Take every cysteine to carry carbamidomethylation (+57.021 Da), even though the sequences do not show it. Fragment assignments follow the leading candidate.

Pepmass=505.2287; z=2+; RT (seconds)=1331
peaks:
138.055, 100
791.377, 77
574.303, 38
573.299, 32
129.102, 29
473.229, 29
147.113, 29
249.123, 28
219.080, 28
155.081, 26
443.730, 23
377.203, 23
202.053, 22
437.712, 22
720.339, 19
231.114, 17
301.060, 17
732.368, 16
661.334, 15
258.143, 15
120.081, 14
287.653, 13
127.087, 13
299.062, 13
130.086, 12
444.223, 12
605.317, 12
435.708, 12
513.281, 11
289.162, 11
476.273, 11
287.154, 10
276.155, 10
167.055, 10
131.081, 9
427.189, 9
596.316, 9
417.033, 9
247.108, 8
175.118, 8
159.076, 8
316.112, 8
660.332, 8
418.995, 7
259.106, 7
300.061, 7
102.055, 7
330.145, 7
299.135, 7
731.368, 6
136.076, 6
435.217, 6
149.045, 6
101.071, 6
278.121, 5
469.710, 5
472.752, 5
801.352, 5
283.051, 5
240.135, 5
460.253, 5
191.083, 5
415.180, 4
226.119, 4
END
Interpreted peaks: y1 +K (147.113) | y2 +E (276.155) | y3 +T (377.203) | y4 +V (476.273) | y5 +E (605.317) | y6 +D (720.339) | y7 +A (791.377) | y8++ +M[Oxidation] (469.710) | b2 +AM[Oxidation] (219.080) | y1-H2O (129.102) | y1-NH3 (130.086) | y2-H2O (258.143) | y8-CH4SO++ (437.712) | b2-CH4SO (155.081) | b3-CH4SO (226.119) | a2 (191.083) | precursor-CH4SO++ (473.229) | ADE internal (316.112) | ADEV internal (415.180) | immonium E (102.055)
Likeliest peptide: AM[Oxidation]ADEVTEK - confident
Mods: oxidation on M2
Chemical formula: C40H68N10O18S
Precursor mass error: -0.5 ppm
Explained intensity: 39%
Source protein: Caveolin-1 (Cav1, P49817)
Precursor neutral mass: 1008.443 Da
Order taken from the database: none

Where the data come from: Species sampled: Mus musculus. Sample conditions: genotype: wild type; material: intestine; extract: integral membrane fraction (carbonate-extracted); time: adult. The sample was digested using trypsin.